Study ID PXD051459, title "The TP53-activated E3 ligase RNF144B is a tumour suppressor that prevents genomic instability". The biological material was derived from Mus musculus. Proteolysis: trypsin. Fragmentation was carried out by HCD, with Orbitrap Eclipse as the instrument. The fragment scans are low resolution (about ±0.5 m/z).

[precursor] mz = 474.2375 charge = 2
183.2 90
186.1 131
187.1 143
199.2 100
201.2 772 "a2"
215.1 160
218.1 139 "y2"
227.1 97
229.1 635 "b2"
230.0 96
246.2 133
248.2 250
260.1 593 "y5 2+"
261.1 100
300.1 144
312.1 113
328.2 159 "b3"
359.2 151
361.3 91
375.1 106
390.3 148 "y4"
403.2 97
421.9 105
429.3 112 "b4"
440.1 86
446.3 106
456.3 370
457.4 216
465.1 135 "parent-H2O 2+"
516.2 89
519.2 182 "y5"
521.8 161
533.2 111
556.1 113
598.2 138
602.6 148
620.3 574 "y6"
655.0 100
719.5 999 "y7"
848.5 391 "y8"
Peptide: VEVTEGDAK (99%)
Elemental formula: C39H66N10O17 | Order taken from the database: G6-D7, A8-K9